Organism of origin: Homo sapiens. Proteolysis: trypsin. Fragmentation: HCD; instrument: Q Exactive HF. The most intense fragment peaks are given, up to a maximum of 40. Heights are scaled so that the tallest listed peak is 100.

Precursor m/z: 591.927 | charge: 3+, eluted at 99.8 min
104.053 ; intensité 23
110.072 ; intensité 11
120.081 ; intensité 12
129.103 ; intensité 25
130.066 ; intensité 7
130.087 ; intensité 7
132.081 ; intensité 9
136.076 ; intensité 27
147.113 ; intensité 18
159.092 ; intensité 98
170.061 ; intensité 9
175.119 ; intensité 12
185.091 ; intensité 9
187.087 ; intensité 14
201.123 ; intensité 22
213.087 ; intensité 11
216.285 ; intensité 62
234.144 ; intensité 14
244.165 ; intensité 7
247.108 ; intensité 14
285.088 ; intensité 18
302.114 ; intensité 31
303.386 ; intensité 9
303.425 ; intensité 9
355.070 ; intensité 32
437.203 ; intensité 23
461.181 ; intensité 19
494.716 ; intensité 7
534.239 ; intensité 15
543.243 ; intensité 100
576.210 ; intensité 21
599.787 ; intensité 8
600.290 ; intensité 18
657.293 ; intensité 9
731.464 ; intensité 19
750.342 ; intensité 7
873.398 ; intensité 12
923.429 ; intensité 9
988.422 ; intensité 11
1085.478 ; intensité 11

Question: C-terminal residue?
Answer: Lysine (K)

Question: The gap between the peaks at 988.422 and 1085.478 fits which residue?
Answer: Delta = 97.056; match: proline (P) (residue mass 97.053).

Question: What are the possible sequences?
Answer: [Gln->pyro-Glu]-QYWDIPDGTDC[Carbamidomethyl]HRK
Chance of being right: 99%
Runners-up: none close

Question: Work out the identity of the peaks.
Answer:
- immonium H, 110.07
- y1-H2O, 129.10
- y1-NH3, 130.09
- immonium Y, 136.08
- y1, 147.11
- immonium W, 159.09
- int. PD-CO, 185.09
- int. PD, 213.09
- a2, 247.11
- int. WD, 302.11
- y7++, 437.20
- b3, 461.18
- y8++, 494.72
- y9-H2O++, 534.24
- y9++, 543.24
- b4, 576.21
- y10++, 599.79
- y11++, 657.29
- y12++, 750.34
- y7, 873.40
- y8, 988.42
- y9, 1085.48

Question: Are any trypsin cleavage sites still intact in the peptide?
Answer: It contains 1, located after R13.

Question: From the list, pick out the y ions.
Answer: y1, y7, y8, y9, y10, y11 and y12.